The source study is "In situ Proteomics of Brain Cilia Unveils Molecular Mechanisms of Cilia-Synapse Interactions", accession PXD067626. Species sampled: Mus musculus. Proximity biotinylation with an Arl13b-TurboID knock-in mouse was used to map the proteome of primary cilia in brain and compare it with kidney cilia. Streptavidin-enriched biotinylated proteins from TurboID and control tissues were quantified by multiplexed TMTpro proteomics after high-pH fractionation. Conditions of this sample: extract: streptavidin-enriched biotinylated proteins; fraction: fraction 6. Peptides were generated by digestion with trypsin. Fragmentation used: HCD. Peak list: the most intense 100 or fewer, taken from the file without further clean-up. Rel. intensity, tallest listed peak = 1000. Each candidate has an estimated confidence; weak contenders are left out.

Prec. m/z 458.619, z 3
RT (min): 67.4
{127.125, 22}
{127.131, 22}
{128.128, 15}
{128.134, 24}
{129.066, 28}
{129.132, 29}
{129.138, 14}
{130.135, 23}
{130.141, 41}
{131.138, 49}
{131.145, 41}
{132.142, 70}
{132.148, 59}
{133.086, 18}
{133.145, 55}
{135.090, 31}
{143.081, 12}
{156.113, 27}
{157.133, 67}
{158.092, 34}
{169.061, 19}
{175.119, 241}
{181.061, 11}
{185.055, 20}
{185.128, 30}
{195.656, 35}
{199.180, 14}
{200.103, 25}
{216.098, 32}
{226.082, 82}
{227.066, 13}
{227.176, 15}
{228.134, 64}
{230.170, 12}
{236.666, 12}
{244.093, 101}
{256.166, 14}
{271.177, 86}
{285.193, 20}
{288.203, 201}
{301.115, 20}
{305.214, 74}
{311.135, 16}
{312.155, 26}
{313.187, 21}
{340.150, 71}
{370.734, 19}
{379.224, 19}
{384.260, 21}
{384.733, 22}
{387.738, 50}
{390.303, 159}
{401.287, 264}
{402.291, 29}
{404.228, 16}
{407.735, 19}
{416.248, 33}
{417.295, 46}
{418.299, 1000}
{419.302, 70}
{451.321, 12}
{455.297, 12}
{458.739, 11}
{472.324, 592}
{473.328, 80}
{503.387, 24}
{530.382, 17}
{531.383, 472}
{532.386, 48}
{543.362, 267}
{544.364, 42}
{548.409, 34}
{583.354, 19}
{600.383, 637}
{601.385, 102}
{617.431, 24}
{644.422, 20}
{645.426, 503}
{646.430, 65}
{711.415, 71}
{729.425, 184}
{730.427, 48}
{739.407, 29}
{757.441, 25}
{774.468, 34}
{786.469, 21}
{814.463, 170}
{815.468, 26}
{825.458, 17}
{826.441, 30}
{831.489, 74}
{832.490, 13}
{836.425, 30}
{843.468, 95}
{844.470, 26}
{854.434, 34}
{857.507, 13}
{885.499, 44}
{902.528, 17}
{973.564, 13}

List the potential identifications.
[TMTpro]-IINEGAAILR
Confidence in the match: confident

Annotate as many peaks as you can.
  418.299 b1
  600.383 y6
  472.324 y4
  645.426 b3
  531.383 b2
  543.362 y5
  401.287 y3
  175.119 y1
  288.203 y2
  729.425 y7
  814.463 b5-NH3
  390.303 a1
  601.385 y6 M+1
  244.093 internal-NE
  843.468 y8
  271.177 y2-NH3
  226.082 internal-NE-H2O
  473.328 y4 M+1
  305.214 whole tag
  831.489 b5
  711.415 y7-H2O
  132.142 reporter ion
  419.302 b1 M+1
  157.133 internal-AI-CO
  646.430 b3 M+1
  228.134 internal-IN
  132.148 reporter ion
  133.145 reporter ion
  131.138 reporter ion
  532.386 b2 M+1
  730.427 y7 M+1
  885.499 b6-NH3
  544.364 y5 M+1
  131.145 reporter ion
  130.141 reporter ion
  158.092 y1-NH3
  774.468 b4
  216.098 internal-NE-CO
  185.128 internal-AI
  826.441 y8-NH3
  402.291 y3 M+1
  129.132 reporter ion
  129.066 internal-GA
  815.468 b5-NH3 M+1
  844.470 y8 M+1
  757.441 b4-NH3
  200.103 internal-GAA
  503.387 a2
  128.134 reporter ion
  617.431 a3
  130.135 reporter ion
  127.125 reporter ion
  127.131 reporter ion
  384.260 y3-NH3
  313.187 internal-GAAI
  301.115 internal-NEG
  583.354 y6-NH3
  825.458 y8-H2O
  902.528 b6
  128.128 reporter ion
  227.176 internal-IL
  256.166 internal-AAI
  129.138 reporter ion
  199.180 internal-IL-CO
  832.490 b5 M+1
  973.564 b7
  143.081 internal-AA
  455.297 y4-NH3
  236.666 y4²⁺

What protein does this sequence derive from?
Serine/threonine-protein phosphatase 2B catalytic subunit beta isoform (Ppp3cb, P48453), residues 73 to 82.

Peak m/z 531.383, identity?
Ion: b2. m/z: 531.383. Corresponds to the first 2 residues (II), charge 1+.

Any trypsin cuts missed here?
Missed sites: 0.

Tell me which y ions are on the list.
y1, y2, y3, y4, y5, y6, y7 and y8.